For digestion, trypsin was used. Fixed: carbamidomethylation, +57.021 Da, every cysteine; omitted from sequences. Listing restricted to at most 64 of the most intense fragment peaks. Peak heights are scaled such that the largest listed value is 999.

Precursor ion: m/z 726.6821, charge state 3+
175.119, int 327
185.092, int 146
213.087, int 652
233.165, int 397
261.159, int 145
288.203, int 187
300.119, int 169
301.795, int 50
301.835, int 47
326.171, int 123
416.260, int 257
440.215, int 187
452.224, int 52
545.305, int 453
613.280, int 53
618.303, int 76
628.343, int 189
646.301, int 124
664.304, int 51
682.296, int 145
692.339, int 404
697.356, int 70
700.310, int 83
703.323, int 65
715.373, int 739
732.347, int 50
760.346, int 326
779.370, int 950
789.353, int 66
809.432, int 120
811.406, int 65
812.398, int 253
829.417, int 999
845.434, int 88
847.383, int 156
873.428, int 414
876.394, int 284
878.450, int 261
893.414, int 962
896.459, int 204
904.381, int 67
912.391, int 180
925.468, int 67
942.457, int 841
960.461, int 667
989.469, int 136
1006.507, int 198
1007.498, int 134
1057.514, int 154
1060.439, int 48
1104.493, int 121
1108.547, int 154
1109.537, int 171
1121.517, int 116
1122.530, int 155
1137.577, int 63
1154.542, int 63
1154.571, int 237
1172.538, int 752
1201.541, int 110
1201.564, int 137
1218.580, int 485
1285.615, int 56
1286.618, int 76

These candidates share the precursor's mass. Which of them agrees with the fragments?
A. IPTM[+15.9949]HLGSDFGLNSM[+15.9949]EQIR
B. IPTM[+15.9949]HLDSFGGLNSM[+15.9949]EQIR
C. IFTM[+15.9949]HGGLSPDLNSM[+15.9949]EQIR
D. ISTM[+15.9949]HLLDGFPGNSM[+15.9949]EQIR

The answer is IFTM[+15.9949]HGGLSPDLNSM[+15.9949]EQIR, option C. b and y ions matched to peaks: 10 for A, 10 for B, 19 for C and 9 for D.

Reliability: 0.99
Explained peaks: y1 at 175.119; SP internal at 185.092; PD internal at 213.087; a2 at 233.165; b2 at 261.159; y2 at 288.203; SPD internal at 300.119; PDL internal at 326.171; y3 at 416.260; PDLN internal at 440.215; y4 at 545.305; a5 at 618.303; y5-CH4SO at 628.343; b5 at 646.301; y5 at 692.339; b6 at 703.323; y6-CH4SO at 715.373; a7 at 732.347; b7 at 760.346; y6 at 779.370; b8-CH4SO at 809.432; y7-CH4SO at 829.417; a8 at 845.434; b8 at 873.428; y7-NH3 at 876.394; y7 at 893.414; b9-CH4SO at 896.459; b9-H2O at 942.457; b9 at 960.461; y8-NH3 at 989.469; y8 at 1006.507; b10 at 1057.514; y9-NH3 at 1104.493; b11-CH4SO at 1108.547; y9 at 1121.517; y9+i at 1122.530; y10-CH4SO at 1154.571; b11 at 1172.538; y10-NH3 at 1201.541; y10 at 1218.580; b12 at 1285.615; b12+i at 1286.618